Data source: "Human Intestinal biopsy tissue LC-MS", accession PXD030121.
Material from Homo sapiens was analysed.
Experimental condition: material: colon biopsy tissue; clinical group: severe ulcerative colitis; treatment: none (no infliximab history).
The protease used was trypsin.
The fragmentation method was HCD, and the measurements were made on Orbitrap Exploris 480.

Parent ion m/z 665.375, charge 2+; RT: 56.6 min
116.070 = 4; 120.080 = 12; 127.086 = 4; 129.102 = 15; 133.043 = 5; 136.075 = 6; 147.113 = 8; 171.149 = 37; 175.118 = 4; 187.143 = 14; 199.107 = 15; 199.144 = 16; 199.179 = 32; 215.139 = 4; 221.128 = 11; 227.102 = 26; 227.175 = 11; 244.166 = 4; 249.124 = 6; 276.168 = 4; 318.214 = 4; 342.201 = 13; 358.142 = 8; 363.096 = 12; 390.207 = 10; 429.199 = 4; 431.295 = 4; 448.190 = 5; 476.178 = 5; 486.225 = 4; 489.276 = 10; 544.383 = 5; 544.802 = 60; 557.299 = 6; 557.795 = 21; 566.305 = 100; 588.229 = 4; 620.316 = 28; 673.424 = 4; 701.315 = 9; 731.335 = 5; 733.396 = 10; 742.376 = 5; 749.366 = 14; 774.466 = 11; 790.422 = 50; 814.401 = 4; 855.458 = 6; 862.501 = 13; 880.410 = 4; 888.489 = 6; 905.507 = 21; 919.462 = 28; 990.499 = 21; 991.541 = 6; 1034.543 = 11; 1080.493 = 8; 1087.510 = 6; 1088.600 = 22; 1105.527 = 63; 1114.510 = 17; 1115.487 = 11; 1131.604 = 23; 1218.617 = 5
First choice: VVPEMTEILK(carb)K
Estimated confidence: high, 90%
Modified residues: carbamylation on K10; Formula: C59H104N14O18S; Bonds covered: 9 of 10; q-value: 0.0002; From protein: Electron transfer flavoprotein subunit alpha, mitochondrial (ETFA, P13804); Protein positions: 322-332; Neutral mass: 1328.735 Da
Assignments: 129.102 y1-H2O, 147.113 y1, 171.149 a2, 199.144 b2, 318.214 y2, 358.142 int. PEM, 431.295 y3, 544.383 y4, 557.299 y9-H2O++, 557.795 y9-NH3++, 566.305 y9++, 588.229 int. PEMTE, 673.424 y5, 701.315 int. PEMTEI, 774.466 y6, 888.489 y7-NH3, 905.507 y7, 1034.543 y8, 1131.604 y9